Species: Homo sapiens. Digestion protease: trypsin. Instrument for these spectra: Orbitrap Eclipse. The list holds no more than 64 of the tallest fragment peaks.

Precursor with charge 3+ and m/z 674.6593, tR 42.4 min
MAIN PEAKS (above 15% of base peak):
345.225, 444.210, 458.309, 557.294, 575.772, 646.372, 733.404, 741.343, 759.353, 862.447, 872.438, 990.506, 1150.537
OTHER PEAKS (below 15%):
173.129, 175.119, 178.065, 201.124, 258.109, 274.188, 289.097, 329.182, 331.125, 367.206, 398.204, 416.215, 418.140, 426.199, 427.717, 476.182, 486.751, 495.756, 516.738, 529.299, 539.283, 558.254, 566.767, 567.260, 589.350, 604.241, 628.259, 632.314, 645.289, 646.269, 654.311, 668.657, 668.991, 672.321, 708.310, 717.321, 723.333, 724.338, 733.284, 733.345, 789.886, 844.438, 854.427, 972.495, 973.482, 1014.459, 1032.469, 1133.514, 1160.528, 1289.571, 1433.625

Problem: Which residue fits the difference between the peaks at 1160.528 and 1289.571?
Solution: The observed gap, 129.043, agrees with the residue mass of glutamate (E), 129.043.

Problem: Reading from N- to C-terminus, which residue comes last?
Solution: R (arginine).

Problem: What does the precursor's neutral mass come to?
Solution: The m/z less the proton mass (1.00728), all multiplied by 3, is 2020.956 Da.

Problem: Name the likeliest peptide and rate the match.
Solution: {"ISGADIN[Deamidated]SIC[Carbamidomethyl]QESGMLAVR": "very high"}

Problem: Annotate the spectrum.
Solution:
173.129 → a2
175.119 → y1
201.124 → b2
258.109 → int. QE
274.188 → y2
289.097 → int. C[Carbamidomethyl]Q
329.182 → b4
331.125 → int. SGAD
345.225 → y3
367.206 → y7^2
416.215 → a5
418.140 → int. C[Carbamidomethyl]QE
426.199 → b5-H2O
444.210 → b5
458.309 → y4
476.182 → int. N[Deamidated]SIC[Carbamidomethyl]
486.751 → y9-H2O^2
495.756 → y9^2
529.299 → a6
539.283 → b6-H2O
557.294 → b6
566.767 → y10-H2O^2
567.260 → y10-NH3^2
575.772 → y10^2
589.350 → y5
632.314 → y11^2
646.372 → y6
654.311 → b7-H2O
668.657 → parent-H2O^3
668.991 → parent-NH3^3
672.321 → b7
724.338 → y13-H2O^2
733.345 → y13^2
733.404 → y7
741.343 → b8-H2O
759.353 → b8
789.886 → y14^2
844.438 → y8-H2O
854.427 → b9-H2O
862.447 → y8
872.438 → b9
972.495 → y9-H2O
973.482 → y9-NH3
990.506 → y9
1014.459 → b10-H2O
1032.469 → b10
1133.514 → y10-NH3
1150.537 → y10
1160.528 → b11
1289.571 → b12
1433.625 → b14

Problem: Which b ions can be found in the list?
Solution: b2, b4, b5, b6, b7, b8, b9, b10, b11, b12 and b14.

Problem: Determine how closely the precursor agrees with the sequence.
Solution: The calculated m/z is 674.6592, so the error is +0.1 ppm.

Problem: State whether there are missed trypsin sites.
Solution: None.